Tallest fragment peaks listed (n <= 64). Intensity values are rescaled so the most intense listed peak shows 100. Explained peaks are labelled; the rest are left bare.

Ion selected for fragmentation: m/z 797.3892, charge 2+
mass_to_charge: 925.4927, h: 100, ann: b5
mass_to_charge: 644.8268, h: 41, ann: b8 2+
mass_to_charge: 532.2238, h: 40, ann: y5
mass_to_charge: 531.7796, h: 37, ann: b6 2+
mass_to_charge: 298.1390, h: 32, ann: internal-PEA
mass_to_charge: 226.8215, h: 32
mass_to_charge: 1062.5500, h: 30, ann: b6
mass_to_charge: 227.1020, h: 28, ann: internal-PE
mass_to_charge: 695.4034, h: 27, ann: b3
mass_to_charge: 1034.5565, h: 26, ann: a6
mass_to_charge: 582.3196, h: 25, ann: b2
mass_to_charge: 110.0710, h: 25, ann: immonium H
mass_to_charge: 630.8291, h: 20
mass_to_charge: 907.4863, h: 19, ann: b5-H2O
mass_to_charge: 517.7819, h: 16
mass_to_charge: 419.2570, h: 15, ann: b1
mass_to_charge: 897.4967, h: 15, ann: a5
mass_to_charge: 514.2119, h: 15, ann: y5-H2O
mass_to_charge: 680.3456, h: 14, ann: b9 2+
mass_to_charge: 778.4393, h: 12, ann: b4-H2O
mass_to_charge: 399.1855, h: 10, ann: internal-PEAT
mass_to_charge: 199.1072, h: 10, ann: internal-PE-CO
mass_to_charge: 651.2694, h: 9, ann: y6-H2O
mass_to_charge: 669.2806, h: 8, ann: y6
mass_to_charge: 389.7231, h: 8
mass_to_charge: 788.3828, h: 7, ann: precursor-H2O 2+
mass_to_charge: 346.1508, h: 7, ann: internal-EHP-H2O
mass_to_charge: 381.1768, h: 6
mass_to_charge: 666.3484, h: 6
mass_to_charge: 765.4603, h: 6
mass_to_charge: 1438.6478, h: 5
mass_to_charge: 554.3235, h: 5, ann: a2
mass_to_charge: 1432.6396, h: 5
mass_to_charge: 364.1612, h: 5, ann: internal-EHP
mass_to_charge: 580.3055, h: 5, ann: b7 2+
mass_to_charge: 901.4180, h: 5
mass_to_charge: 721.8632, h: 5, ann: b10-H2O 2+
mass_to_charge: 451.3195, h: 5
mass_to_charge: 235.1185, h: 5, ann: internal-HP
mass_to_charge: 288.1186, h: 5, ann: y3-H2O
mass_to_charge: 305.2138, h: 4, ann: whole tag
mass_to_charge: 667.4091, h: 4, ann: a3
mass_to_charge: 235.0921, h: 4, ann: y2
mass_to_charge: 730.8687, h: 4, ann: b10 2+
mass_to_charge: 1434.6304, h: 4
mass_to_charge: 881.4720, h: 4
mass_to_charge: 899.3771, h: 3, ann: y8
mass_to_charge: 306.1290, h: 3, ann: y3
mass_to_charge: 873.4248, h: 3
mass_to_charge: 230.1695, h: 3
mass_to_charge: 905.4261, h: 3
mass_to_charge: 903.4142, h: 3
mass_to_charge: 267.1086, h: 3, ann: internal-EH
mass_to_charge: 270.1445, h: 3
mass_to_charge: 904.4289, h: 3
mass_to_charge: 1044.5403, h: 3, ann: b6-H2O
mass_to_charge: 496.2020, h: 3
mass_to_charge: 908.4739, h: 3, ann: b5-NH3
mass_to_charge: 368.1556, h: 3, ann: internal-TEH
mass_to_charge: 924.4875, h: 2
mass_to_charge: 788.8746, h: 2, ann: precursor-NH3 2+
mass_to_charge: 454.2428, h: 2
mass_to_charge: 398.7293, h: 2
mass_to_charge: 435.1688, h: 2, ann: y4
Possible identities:
* [TMTpro]-NYLTEHPEATD (99%)
Elemental formula: C63[13C]7H105N15[15N]2O25
Share of listed intensity explained: 81%
Bonds covered: 9 of 10
Precursor neutral mass: 1592.764 Da
Termini: one end was not made by the enzyme

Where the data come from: Proteolytic enzyme: trypsin. Spectra were acquired on Orbitrap Fusion Lumos.